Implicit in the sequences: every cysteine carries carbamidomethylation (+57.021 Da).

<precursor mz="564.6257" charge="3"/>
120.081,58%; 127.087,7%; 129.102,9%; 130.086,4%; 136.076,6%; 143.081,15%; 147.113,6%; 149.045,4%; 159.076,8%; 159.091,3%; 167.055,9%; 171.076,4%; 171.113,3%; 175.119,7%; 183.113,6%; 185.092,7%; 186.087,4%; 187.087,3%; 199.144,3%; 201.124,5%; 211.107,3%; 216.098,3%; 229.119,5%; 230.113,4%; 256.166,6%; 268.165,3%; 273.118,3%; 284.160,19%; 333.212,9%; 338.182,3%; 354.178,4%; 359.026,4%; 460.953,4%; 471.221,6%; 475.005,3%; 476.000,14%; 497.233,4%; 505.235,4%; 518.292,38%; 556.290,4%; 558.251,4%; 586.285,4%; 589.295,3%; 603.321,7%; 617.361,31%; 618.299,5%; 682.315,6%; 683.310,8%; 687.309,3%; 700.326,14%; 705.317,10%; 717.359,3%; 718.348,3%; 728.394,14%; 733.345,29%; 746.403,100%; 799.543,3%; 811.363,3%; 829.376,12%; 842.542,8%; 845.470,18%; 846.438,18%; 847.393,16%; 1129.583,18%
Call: AASPTSANFVEVGQSVK (secure, 99%)
Modifications: none | Chemical formula: C73H118N20O26 | Intensity explained: 64% | Backbone bonds with an ion: 10 of 16 | Organism: Pseudomonas aeruginosa | Order not fixed by the main ion series: P4-A7, G13-Q14, S15-V16
Explained peaks: [(120.081, "Imm-F"), (129.102, "y1-18"), (130.086, "y1-17"), (143.081, "b2"), (147.113, "y1"), (159.076, "AS internal"), (185.092, "SP internal"), (186.087, "AN internal"), (201.124, "VE-28 internal"), (211.107, "VE-18 internal"), (216.098, "QS internal"), (229.119, "VE internal"), (230.113, "b3"), (273.118, "SAN internal"), (333.212, "y3"), (471.221, "PTSAN internal"), (497.233, "b6-18"), (518.292, "y5"), (586.285, "b7"), (617.361, "y6"), (682.315, "b8-18"), (700.326, "b8"), (728.394, "y7-18"), (746.403, "y7"), (829.376, "b9-18"), (845.470, "y8"), (846.438, "p(2+)"), (847.393, "b9")]

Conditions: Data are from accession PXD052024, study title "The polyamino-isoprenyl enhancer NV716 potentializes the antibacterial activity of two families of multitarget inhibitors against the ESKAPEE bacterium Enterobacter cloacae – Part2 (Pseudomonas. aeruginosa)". In terms of species, the sample is from Pseudomonas aeruginosa BWHPSA046. Sample details: strain: PAO1; material: total cell lysate; extract: streptavidin enrichment of desthiobiotin-clicked proteins. The enzyme used for digestion was trypsin. Instrument = Q Exactive Plus. Note that fragments of known charge are reported as if singly charged.